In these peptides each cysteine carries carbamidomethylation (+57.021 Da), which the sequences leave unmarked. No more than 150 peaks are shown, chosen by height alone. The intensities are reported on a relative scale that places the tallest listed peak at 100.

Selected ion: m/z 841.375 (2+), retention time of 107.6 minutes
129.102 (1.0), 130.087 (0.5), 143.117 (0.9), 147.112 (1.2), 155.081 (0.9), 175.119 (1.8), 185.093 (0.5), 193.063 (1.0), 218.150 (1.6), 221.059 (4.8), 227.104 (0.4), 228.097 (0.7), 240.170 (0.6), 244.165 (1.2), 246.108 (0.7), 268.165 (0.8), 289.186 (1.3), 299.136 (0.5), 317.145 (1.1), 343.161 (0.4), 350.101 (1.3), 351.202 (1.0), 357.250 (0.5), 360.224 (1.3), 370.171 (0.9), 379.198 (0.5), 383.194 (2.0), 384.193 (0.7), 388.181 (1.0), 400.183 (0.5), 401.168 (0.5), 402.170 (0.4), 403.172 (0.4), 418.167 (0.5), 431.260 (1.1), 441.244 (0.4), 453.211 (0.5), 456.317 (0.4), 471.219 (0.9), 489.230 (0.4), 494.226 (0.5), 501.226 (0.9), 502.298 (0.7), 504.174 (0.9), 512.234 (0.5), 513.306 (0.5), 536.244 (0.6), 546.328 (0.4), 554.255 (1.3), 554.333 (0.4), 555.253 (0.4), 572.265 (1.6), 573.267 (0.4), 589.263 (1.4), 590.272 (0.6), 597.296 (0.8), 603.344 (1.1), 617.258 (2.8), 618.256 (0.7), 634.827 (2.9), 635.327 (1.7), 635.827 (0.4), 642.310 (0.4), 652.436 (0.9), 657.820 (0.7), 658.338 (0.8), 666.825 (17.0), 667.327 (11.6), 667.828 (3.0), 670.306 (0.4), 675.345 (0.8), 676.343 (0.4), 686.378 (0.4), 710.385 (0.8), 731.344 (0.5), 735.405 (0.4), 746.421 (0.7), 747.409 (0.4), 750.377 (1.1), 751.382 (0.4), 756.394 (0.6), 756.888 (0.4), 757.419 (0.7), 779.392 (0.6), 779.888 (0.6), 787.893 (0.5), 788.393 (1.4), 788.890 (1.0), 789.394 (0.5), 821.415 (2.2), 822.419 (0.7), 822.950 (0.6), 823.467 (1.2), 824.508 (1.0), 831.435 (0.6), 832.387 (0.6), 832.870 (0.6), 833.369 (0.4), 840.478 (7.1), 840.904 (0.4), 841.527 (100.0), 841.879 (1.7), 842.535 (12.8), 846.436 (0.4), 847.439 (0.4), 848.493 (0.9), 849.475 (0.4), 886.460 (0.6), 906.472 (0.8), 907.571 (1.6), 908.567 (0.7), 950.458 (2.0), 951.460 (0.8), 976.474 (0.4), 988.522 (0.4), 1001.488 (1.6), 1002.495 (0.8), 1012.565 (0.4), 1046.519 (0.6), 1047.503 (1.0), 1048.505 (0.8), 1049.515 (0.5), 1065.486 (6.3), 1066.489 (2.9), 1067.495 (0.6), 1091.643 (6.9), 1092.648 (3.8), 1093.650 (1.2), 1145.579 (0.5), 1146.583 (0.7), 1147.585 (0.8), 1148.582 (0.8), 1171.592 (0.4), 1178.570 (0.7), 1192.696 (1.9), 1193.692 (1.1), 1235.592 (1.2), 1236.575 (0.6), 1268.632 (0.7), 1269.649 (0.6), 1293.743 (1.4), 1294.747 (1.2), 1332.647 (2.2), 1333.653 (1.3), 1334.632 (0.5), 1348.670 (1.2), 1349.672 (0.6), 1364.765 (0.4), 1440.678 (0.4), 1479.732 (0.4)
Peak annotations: 129.102 y1-H2O+ | 130.087 y1-NH3+ | 147.112 y1+ | 155.081 internal PG | 193.063 a2+ | 218.150 y2+ | 221.059 b2+ | 227.104 internal EP | 268.165 internal PGI | 289.186 y3+ | 350.101 b3+ | 360.224 y4+ | 383.194 internal PGID | 384.193 internal PGID 13C | 431.260 y5+ | 502.298 y6+ | 504.174 b5+ | 512.234 internal PGIDE | 589.263 a6+ | 590.272 a6+ 13C | 603.344 y7+ | 617.258 b6+ | 634.827 y14-CH4SO++ | 635.327 y14-CH4SO++ 13C | 635.827 y14-CH4SO++ 13C2 | 657.820 y14-H2O++ | 666.825 y14++ | 667.327 y14++ 13C | 667.828 y14++ 13C2 | 686.378 y8-CH4SO+ | 731.344 y15++ | 750.377 y8+ | 751.382 y8+ 13C | 757.419 y9-CH4SO+ | 821.415 y9+ | 822.419 y9+ 13C | 886.460 y10-CH4SO+ | 950.458 y10+ | 951.460 y10+ 13C | 1001.488 y11-CH4SO+ | 1002.495 y11-CH4SO+ 13C | 1065.486 y11+ | 1066.489 y11+ 13C | 1067.495 y11+ 13C2 | 1171.592 y13-CH4SO+ | 1178.570 y12+ | 1235.592 y13+ | 1332.647 y14+ | 1333.653 y14+ 13C
Peptide candidates:
- GM(diox)EPGIDEAM(ox)TAAAAAK - 85%
Calculated monoisotopic mass: 1680.7335 Da
Matched intensity: 32%
Backbone bonds with an ion: 15 of 16

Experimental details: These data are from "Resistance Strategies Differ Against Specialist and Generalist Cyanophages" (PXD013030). Conditions of this sample: organism: Synechococcus; treatment: cyanophage infection. Proteolytic enzyme: trypsin. The instrument in this experiment was Q Exactive; ions were fragmented by HCD.